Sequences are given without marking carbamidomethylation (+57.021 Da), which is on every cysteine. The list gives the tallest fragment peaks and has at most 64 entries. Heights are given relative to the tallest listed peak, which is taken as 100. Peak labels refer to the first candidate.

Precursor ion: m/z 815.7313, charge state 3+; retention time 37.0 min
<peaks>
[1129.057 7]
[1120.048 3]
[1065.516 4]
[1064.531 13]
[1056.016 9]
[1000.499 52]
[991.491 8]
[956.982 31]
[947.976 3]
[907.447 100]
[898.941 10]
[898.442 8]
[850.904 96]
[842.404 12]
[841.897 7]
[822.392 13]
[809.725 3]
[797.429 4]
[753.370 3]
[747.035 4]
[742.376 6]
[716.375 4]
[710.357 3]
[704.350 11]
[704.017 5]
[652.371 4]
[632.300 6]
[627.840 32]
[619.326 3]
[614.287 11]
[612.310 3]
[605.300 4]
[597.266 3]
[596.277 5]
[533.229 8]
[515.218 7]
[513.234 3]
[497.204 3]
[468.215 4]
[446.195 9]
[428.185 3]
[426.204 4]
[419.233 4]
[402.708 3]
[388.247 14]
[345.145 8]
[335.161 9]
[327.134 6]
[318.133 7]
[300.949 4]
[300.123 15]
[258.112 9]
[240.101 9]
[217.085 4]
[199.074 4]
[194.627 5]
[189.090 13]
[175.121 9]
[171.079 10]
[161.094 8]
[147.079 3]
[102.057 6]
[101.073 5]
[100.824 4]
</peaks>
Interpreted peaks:
| m/z | ion |
|---|---|
| 101.073 | imm. Q |
| 102.057 | imm. E |
| 161.094 | a2+ |
| 171.079 | b2-H2O+ |
| 175.121 | y1+ |
| 189.090 | b2+ |
| 194.627 | y3++ |
| 199.074 | internal SE-H2O |
| 217.085 | internal SE |
| 240.101 | internal EQ-H2O |
| 258.112 | internal EQ |
| 300.123 | b3-H2O+ |
| 318.133 | b3+ |
| 327.134 | internal SEQ-H2O |
| 345.145 | internal SEQ |
| 388.247 | y3+ |
| 402.708 | y7++ |
| 428.185 | b4-H2O+ |
| 446.195 | b4+ |
| 515.218 | b5-H2O+ |
| 533.229 | b5+ |
| 614.287 | b6-H2O+ |
| 619.326 | y11-NH3++ |
| 627.840 | y11++ |
| 632.300 | b6+ |
| 742.376 | y13++ |
| 809.725 | prec-H2O+++ |
| 822.392 | y14++ |
| 841.897 | y15-H2O++ |
| 842.404 | y15-H2O++ iso1 |
| 850.904 | y15++ |
| 898.442 | y16-H2O++ |
| 898.941 | y16-NH3++ |
| 907.447 | y16++ |
| 947.976 | y17-H2O++ |
| 956.982 | y17++ |
| 991.491 | y18-H2O++ |
| 1000.499 | y18++ |
| 1056.016 | y19-NH3++ |
| 1064.531 | y19++ |
| 1120.048 | y20-H2O++ |
| 1129.057 | y20++ |
Match: TSEQSVIGCNDHTLVTEADGRR
Conf.: 99%
Also possible: none found
Mods: only the fixed ones | Formula: C97H161N33O39S | Theoretical neutral mass: 2444.1350 Da | Mass error: +15.1 ppm | Intensity explained: 86% | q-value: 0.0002 | Precursor neutral mass: 2444.172 Da | Stretches of unproven order: T1-S2, N10-D11, H12-V15, T16-D19, G20-R21

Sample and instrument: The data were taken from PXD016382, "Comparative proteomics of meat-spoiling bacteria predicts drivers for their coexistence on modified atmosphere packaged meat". Recorded for this sample: material: bacterial cells; medium: meat simulation medium; time: exponential growth phase. Cleavage enzyme: trypsin. How were the spectra acquired? On Q Exactive HF-X, using HCD.